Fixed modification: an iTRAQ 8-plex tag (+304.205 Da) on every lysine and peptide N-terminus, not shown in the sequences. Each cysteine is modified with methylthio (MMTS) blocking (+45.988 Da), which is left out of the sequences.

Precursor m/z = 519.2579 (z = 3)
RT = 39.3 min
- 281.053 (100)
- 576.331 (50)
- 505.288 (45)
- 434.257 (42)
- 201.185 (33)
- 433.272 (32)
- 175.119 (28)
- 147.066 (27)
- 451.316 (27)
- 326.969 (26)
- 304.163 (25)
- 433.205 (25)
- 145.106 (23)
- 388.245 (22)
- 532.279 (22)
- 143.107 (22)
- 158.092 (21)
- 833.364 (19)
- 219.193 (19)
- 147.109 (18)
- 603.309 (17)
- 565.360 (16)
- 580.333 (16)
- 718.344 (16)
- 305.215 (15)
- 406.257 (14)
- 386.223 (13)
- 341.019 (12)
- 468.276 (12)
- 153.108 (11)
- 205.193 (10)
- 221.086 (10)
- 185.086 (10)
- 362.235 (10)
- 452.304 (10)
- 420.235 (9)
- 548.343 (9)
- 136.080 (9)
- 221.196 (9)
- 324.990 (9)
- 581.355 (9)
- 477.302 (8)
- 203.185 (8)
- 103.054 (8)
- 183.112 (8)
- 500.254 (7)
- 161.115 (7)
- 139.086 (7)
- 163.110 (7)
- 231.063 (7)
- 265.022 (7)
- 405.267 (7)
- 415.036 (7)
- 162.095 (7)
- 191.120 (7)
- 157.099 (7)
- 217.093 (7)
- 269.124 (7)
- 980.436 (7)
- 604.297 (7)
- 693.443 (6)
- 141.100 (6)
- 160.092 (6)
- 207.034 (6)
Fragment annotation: 158.092: y1-NH3 | 175.119: y1 | 304.163: y2 | 305.215: tag ion | 406.257: a1 | 433.205: y3 | 434.257: b1 | 477.302: a2 | 505.288: b2 | 532.279: y4 | 548.343: a3 | 576.331: b3 | 603.309: y5 | 718.344: y6 | 833.364: y7 | 980.436: y8
Best match: EAAFDDAVEER, very strong, 99%
Monoisotopic mass: 1554.7469 Da; Mass error: +3.2 ppm; Intensity explained: 35%; Cleavages seen: 10 of 10; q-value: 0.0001; Taxon: Homo sapiens

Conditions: Organism: Homo sapiens. Digestion: trypsin. Mass spectrometer: TripleTOF 5600.